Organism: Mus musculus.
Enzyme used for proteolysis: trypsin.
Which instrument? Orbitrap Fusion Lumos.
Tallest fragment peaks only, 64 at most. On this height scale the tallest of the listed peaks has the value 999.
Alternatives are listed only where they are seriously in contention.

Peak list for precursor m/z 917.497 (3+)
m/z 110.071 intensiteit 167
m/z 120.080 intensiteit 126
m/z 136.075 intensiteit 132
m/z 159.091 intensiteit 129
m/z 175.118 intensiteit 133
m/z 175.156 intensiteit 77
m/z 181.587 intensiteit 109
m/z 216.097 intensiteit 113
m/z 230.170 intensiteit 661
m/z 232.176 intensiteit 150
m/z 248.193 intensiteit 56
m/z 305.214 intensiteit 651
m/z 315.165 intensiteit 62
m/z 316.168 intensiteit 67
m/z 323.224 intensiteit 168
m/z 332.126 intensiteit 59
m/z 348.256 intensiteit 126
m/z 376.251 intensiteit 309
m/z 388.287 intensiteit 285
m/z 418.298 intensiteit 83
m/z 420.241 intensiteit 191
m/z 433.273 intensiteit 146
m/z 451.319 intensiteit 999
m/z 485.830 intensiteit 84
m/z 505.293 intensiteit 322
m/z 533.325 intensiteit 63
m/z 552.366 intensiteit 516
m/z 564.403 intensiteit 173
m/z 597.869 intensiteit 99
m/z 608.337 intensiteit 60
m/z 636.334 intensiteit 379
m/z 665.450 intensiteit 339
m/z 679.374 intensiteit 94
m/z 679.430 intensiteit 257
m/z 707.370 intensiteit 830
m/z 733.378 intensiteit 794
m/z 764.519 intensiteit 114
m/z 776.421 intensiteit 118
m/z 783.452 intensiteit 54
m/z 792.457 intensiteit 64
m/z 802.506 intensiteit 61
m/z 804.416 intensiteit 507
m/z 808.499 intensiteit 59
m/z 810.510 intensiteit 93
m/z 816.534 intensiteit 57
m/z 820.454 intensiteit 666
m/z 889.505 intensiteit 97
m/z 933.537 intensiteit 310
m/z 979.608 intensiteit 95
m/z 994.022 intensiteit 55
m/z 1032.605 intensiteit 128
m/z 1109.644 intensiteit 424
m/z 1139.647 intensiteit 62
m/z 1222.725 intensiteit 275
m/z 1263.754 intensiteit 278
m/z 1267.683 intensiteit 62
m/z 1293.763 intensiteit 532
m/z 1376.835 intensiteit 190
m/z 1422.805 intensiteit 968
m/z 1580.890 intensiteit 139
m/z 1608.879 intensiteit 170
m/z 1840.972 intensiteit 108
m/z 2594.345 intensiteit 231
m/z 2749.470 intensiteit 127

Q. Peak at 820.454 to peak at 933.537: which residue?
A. The residue matching the gap of 113.083 is leucine or isoleucine (L/I), residue mass 113.084.

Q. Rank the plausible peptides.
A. (tmtpro)-AEMALLVMDEEEDSK(tmtpro)K(tmtpro) (0.99)

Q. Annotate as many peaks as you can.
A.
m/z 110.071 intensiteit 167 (none)
m/z 120.080 intensiteit 126 (none)
m/z 136.075 intensiteit 132 (none)
m/z 159.091 intensiteit 129 (none)
m/z 175.118 intensiteit 133 (none)
m/z 175.156 intensiteit 77 (none)
m/z 181.587 intensiteit 109 (none)
m/z 216.097 intensiteit 113 (none)
m/z 230.170 intensiteit 661 (none)
m/z 232.176 intensiteit 150 (none)
m/z 248.193 intensiteit 56 (none)
m/z 305.214 intensiteit 651 (whole tag)
m/z 315.165 intensiteit 62 (none)
m/z 316.168 intensiteit 67 (internal MAL)
m/z 323.224 intensiteit 168 (none)
m/z 332.126 intensiteit 59 (internal EMA)
m/z 348.256 intensiteit 126 (a1)
m/z 376.251 intensiteit 309 (b1)
m/z 388.287 intensiteit 285 (none)
m/z 418.298 intensiteit 83 (none)
m/z 420.241 intensiteit 191 (none)
m/z 433.273 intensiteit 146 (none)
m/z 451.319 intensiteit 999 (y1)
m/z 485.830 intensiteit 84 (y3^2)
m/z 505.293 intensiteit 322 (b2)
m/z 533.325 intensiteit 63 (none)
m/z 552.366 intensiteit 516 (none)
m/z 564.403 intensiteit 173 (none)
m/z 597.869 intensiteit 99 (none)
m/z 608.337 intensiteit 60 (a3)
m/z 636.334 intensiteit 379 (b3)
m/z 665.450 intensiteit 339 (none)
m/z 679.374 intensiteit 94 (a4)
m/z 679.430 intensiteit 257 (none)
m/z 707.370 intensiteit 830 (b4)
m/z 733.378 intensiteit 794 (none)
m/z 764.519 intensiteit 114 (none)
m/z 776.421 intensiteit 118 (none)
m/z 783.452 intensiteit 54 (none)
m/z 792.457 intensiteit 64 (a5)
m/z 802.506 intensiteit 61 (none)
m/z 804.416 intensiteit 507 (none)
m/z 808.499 intensiteit 59 (none)
m/z 810.510 intensiteit 93 (none)
m/z 816.534 intensiteit 57 (none)
m/z 820.454 intensiteit 666 (b5)
m/z 889.505 intensiteit 97 (none)
m/z 933.537 intensiteit 310 (b6)
m/z 979.608 intensiteit 95 (none)
m/z 994.022 intensiteit 55 (none)
m/z 1032.605 intensiteit 128 (b7)
m/z 1109.644 intensiteit 424 (none)
m/z 1139.647 intensiteit 62 (none)
m/z 1222.725 intensiteit 275 (none)
m/z 1263.754 intensiteit 278 (none)
m/z 1267.683 intensiteit 62 (none)
m/z 1293.763 intensiteit 532 (none)
m/z 1376.835 intensiteit 190 (none)
m/z 1422.805 intensiteit 968 (none)
m/z 1580.890 intensiteit 139 (none)
m/z 1608.879 intensiteit 170 (none)
m/z 1840.972 intensiteit 108 (none)
m/z 2594.345 intensiteit 231 (none)
m/z 2749.470 intensiteit 127 (none)

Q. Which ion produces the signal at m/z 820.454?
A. The ion b5 accounts for m/z 820.454: the first 5 residues (AEMAL), charge 1+.

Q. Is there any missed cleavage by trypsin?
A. Yes: after K15 (1 in all).